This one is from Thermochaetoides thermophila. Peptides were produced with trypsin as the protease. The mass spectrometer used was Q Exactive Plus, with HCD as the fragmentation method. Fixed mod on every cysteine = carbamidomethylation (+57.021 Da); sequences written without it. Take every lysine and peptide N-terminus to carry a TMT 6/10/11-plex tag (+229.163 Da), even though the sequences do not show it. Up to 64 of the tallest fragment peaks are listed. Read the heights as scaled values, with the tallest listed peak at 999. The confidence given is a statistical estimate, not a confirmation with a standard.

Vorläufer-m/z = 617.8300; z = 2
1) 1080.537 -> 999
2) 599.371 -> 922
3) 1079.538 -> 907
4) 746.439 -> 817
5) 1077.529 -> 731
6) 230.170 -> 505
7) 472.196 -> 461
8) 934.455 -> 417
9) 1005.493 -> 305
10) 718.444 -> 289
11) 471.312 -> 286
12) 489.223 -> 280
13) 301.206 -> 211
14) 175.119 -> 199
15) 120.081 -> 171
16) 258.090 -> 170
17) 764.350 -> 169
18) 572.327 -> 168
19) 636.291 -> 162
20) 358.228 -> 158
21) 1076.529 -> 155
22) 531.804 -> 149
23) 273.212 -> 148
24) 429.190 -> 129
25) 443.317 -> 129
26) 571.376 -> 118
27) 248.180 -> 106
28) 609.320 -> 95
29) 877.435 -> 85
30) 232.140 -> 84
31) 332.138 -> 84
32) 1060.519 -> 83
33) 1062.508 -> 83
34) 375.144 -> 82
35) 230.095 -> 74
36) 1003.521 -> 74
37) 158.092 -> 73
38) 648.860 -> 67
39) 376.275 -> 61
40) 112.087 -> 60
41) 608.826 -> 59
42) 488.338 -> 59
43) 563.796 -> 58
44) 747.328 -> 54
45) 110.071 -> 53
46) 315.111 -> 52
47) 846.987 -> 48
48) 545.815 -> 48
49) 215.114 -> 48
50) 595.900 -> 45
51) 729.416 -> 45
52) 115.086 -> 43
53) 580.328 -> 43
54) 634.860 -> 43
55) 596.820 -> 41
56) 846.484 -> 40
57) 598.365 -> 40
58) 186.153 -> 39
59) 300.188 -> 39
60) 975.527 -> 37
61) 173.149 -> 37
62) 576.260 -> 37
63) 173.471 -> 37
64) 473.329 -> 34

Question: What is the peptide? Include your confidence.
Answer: AGLQFPCGR (prob. 99%)

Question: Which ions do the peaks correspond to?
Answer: {"imm. R-NH3": 112.087, "imm. F": 120.081, "y1-NH3": 158.092, "y1": 175.119, "y2-NH3": 215.114, "int PC-CO": 230.095, "cleaved tag": 230.170, "y2": 232.140, "int PC": 258.090, "a1": 273.212, "b1": 301.206, "int PCG": 315.111, "b2": 358.228, "y3-NH3": 375.144, "a3": 443.317, "b3": 471.312, "y4-NH3": 472.196, "y4": 489.223, "a4": 571.376, "b4": 599.371, "parent-H2O^2+": 608.826, "parent-NH3^2+": 609.320, "y5": 636.291, "a5": 718.444, "b5-NH3": 729.416, "b5": 746.439, "y6-NH3": 747.328, "y6": 764.350, "y7": 877.435, "y8": 934.455, "a7": 975.527, "b7": 1003.521}

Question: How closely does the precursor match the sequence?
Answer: Computed m/z 617.8318, giving -3.0 ppm error.

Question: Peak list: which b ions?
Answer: b1, b2, b3, b4, b5 and b7.

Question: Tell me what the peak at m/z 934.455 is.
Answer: The peak at m/z 934.455 comes from y8, that is, the last 8 residues (GLQFPCGR), charge 1+.